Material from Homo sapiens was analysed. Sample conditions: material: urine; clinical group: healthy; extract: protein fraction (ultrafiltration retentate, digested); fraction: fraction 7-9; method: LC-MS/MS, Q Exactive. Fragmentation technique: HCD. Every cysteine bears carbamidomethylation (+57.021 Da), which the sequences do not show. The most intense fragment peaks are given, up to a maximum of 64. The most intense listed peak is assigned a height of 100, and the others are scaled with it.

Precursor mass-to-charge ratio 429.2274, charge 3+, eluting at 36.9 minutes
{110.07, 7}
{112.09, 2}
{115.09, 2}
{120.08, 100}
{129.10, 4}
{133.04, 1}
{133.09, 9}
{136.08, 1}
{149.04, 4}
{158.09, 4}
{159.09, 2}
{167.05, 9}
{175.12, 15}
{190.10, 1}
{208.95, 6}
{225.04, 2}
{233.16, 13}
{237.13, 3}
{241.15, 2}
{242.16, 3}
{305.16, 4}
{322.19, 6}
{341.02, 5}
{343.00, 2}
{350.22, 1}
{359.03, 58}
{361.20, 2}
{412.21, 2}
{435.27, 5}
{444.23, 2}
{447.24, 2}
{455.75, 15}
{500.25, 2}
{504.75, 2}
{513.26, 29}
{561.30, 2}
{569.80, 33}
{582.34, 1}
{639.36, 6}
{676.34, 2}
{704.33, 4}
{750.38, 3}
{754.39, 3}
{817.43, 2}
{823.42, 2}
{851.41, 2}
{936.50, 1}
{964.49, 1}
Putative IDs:
  FLDRDGFLFR - favoured, 80%
  FIDRDGFLFR - outside chance, 15%
The sequence fits with Ile and with Leu.
Precursor neutral mass: 1284.660 Da
Matched peaks for the leading candidate:
112.09 → immonium R-NH3
120.08 → immonium F
158.09 → y1-NH3
175.12 → y1
233.16 → a2
305.16 → y2-NH3
322.19 → y2
435.27 → y3
447.24 → y7-NH3^2
455.75 → y7^2
504.75 → y8-NH3^2
513.26 → y8^2
569.80 → y9^2
582.34 → y4
639.36 → y5
704.33 → b6
754.39 → y6
851.41 → b7
964.49 → b8